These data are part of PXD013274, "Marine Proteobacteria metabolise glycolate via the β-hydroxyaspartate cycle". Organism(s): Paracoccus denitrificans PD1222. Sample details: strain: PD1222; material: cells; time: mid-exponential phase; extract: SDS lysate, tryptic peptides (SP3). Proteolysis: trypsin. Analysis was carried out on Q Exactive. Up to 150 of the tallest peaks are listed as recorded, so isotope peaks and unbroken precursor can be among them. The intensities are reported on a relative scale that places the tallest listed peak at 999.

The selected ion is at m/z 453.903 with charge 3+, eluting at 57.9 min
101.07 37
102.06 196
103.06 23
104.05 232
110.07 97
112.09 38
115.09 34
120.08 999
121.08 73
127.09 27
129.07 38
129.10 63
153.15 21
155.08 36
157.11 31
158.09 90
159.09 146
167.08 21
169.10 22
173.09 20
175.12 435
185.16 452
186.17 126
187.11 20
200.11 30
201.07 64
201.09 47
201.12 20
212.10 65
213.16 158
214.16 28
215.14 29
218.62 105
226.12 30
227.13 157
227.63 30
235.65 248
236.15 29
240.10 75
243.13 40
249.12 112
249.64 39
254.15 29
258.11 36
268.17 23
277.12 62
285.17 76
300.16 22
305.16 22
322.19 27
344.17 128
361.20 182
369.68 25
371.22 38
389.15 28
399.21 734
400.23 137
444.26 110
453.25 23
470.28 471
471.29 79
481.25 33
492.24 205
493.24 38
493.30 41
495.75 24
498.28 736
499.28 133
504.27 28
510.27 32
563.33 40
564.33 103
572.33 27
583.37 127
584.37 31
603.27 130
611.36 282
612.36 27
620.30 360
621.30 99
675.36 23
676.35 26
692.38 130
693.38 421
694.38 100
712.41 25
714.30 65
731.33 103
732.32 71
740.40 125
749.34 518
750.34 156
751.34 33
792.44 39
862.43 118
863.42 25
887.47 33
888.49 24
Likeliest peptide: RQNVLEQMWR (confidence 0.99)
Matched intensity: 63%
Backbone bonds with an ion: 8 of 9
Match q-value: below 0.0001
From protein: NADH-quinone oxidoreductase chain 10 (nqo10, P29922)
Protein positions: 174-183
Species: Paracoccus denitrificans
Precursor neutral mass: 1358.687 Da
Interpreted peaks: immonium Q at 101.07, immonium E at 102.06, immonium M at 104.05, immonium R-NH3 at 112.09, y1-H2O at 157.11, y1-NH3 at 158.09, immonium W at 159.09, y1 at 175.12, int(VL-CO) at 185.16, int(VL-CO) M+1 at 186.17, b3 2+ at 200.11, int(VL) at 213.16, int(VL) M+1 at 214.16, int(LE-CO) at 215.14, int(EQ-H2O) at 240.10, int(LE) at 243.13, b4 2+ at 249.64, int(EQ) at 258.11, b2 at 285.17, y2-NH3 at 344.17, y2 at 361.20, a3 at 371.22, int(EQM) at 389.15, b3 at 399.21, a4 at 470.28, a4 M+1 at 471.29, y7 2+ at 481.25, y3 at 492.24, b4 at 498.28, b4 M+1 at 499.28, a5 at 583.37, a5 M+1 at 584.37, y4-NH3 at 603.27, b5 at 611.36, b5 M+1 at 612.36, y4 at 620.30, y4 M+1 at 621.30, a6 at 712.41, y5-H2O at 731.33, b6 at 740.40, y5 at 749.34, y5 M+1 at 750.34, y5 M+2 at 751.34, y6 at 862.43